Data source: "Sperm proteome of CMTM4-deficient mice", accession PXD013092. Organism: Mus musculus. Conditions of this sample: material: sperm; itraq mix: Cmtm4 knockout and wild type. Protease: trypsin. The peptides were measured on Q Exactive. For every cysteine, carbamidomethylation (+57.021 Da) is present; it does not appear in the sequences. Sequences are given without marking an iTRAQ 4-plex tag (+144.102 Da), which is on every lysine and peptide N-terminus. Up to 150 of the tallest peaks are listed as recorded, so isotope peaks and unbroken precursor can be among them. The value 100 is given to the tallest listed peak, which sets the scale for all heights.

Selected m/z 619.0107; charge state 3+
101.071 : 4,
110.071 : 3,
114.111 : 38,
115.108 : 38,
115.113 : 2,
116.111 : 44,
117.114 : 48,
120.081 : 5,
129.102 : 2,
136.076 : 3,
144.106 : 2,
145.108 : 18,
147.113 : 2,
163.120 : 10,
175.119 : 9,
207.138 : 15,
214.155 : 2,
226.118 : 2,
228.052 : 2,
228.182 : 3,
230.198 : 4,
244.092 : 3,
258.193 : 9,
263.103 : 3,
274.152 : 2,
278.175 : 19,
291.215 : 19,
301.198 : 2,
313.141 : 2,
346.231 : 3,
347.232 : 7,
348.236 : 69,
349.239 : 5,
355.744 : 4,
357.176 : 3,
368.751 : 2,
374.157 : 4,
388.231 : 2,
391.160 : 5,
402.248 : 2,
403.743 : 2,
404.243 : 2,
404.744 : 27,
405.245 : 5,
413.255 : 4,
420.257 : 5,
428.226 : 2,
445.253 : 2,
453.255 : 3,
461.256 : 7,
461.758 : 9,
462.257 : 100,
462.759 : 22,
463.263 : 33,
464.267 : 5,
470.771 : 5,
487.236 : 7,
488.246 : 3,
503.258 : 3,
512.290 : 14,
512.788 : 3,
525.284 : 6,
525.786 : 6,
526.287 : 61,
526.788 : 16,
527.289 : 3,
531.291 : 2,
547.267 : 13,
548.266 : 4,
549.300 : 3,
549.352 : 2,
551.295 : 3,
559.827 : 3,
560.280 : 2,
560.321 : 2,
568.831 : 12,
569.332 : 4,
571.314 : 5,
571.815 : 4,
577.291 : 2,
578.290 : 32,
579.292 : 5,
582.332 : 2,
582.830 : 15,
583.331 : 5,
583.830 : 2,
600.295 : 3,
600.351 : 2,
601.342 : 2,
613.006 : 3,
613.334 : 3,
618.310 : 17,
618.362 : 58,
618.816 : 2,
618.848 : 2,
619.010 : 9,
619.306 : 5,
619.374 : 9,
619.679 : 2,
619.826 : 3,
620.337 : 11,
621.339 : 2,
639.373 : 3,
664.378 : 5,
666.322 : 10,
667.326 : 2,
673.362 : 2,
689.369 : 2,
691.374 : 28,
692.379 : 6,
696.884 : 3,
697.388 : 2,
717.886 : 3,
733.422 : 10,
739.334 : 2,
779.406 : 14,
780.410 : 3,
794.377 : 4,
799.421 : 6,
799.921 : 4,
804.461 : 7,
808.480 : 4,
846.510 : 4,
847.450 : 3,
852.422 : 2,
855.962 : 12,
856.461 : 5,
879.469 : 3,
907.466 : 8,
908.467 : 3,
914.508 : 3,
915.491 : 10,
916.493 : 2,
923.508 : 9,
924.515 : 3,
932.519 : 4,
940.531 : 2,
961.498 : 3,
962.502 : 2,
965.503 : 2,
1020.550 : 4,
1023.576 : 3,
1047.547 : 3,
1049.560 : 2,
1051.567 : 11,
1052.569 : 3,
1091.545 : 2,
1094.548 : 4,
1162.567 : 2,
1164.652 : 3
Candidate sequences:
* LYKDDQLLDDGK (confidence 0.99)
Mods: only the fixed ones
Formula: C74[13C]9H135N18[15N]3O26
Calculated mass: 1854.0100 Da
Precursor error: +0.1 ppm
Share of listed intensity explained: 61%
Bond coverage: 11 of 11
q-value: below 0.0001
Protein's organism: Mus musculus
Peak labels: 101.071 immonium Q | 114.111 reporter | 115.108 reporter | 115.113 reporter | 116.111 reporter | 117.114 reporter | 136.076 immonium Y | 145.108 intact tag | 230.198 a1 | 244.092 int DQ | 258.193 b1 | 291.215 y1 | 347.232 b3^2 | 348.236 y2 | 349.239 y2 13C | 357.176 int DQL | 388.231 int KD | 404.744 b4^2 | 405.245 b4^2 13C | 445.253 y3-H2O | 453.255 b5-H2O^2 | 462.257 b5^2 | 462.759 b5^2 13C | 503.258 int KDD | 526.287 b6^2 | 526.788 b6^2 13C | 527.289 b6^2 13C2 | 551.295 int YKD | 560.280 y4-H2O | 578.290 y4 | 579.292 y4 13C | 582.830 b7^2 | 583.331 b7^2 13C | 583.830 b7^2 13C2 | 613.006 p-H2O^3 | 619.010 p^3 | 639.373 b8^2 | 666.322 int YKDD | 667.326 int YKDD 13C | 673.362 y5-H2O | 691.374 y5 | 692.379 y5 13C | 696.884 b9^2 | 697.388 b9^2 13C | 717.886 y10^2 | 799.421 y11^2 | 799.921 y11^2 13C | 804.461 y6 | 808.480 b4 | 914.508 y7-H2O | 915.491 y7-NH3 | 916.493 y7-NH3 13C | 923.508 b5 | 924.515 b5 13C | 932.519 y7 | 1023.576 a6 | 1047.547 y8 | 1051.567 b6 | 1052.569 b6 13C | 1162.567 y9 | 1164.652 b7